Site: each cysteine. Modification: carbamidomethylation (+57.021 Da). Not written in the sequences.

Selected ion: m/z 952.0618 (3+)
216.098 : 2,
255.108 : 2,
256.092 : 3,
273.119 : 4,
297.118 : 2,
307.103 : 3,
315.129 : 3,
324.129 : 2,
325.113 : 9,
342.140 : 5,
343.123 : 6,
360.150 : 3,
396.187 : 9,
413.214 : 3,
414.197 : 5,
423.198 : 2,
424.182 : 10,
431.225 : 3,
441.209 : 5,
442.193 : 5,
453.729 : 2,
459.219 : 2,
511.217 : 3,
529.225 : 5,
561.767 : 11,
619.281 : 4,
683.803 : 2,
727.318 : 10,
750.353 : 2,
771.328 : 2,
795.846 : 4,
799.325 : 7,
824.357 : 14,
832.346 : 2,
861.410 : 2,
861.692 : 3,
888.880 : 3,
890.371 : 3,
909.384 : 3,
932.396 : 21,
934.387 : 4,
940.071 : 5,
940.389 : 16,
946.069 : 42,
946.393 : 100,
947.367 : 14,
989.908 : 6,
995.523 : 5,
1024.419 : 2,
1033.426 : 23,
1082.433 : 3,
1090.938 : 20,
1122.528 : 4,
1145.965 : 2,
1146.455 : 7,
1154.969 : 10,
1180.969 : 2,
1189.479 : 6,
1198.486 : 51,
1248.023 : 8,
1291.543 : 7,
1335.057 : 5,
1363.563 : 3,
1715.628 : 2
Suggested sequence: QGSSVSQDSDSEGHSEDSERWSGSASR
Chance of being right: 0.99
Modified residues: none
Elemental formula: C110H168N38O52
Calculated mass: 2853.1670 Da
Explained intensity: 80%
Backbone bonds with an ion: 21 of 26
From protein: Filaggrin (FLG, P20930)
Species: Homo sapiens
Precursor neutral mass: 2853.164 Da
Order not fixed by the main ion series: S18-E19, G23-R27
Identified fragments:
216.098 : 2 int. SQ,
255.108 : 2 b3-H2O,
256.092 : 3 b3-NH3,
273.119 : 4 b3,
297.118 : 2 n/a,
307.103 : 3 n/a,
315.129 : 3 n/a,
324.129 : 2 int. EGH,
325.113 : 9 n/a,
342.140 : 5 b4-H2O,
343.123 : 6 b4-NH3,
360.150 : 3 b4,
396.187 : 9 n/a,
413.214 : 3 n/a,
414.197 : 5 n/a,
423.198 : 2 n/a,
424.182 : 10 n/a,
431.225 : 3 a5,
441.209 : 5 b5-H2O,
442.193 : 5 b5-NH3,
453.729 : 2 y8^2,
459.219 : 2 b5,
511.217 : 3 n/a,
529.225 : 5 b6-NH3,
561.767 : 11 y10^2,
619.281 : 4 y11^2,
683.803 : 2 y12^2,
727.318 : 10 y13^2,
750.353 : 2 y7,
771.328 : 2 b8-H2O,
795.846 : 4 y14^2,
799.325 : 7 n/a,
824.357 : 14 y15^2,
832.346 : 2 n/a,
861.410 : 2 n/a,
861.692 : 3 n/a,
888.880 : 3 y16^2,
890.371 : 3 y25^3,
909.384 : 3 n/a,
932.396 : 21 y17^2,
934.387 : 4 n/a,
940.071 : 5 n/a,
940.389 : 16 n/a,
946.069 : 42 p-H2O^3,
946.393 : 100 p-NH3^3,
947.367 : 14 n/a,
989.908 : 6 y18^2,
995.523 : 5 n/a,
1024.419 : 2 y19-H2O^2,
1033.426 : 23 y19^2,
1082.433 : 3 y20-NH3^2,
1090.938 : 20 y20^2,
1122.528 : 4 y10,
1145.965 : 2 b21^2,
1146.455 : 7 y21-NH3^2,
1154.969 : 10 y21^2,
1180.969 : 2 b22-NH3^2,
1189.479 : 6 b22^2,
1198.486 : 51 y22^2,
1248.023 : 8 y23^2,
1291.543 : 7 y24^2,
1335.057 : 5 y25^2,
1363.563 : 3 y26^2,
1715.628 : 2 b17-NH3

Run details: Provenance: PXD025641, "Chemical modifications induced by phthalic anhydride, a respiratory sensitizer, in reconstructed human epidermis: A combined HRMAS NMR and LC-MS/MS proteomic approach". Organism: Homo sapiens. Sample details: material: reconstructed human epidermis. The enzyme used for digestion was trypsin. Data acquired on Q Exactive HF.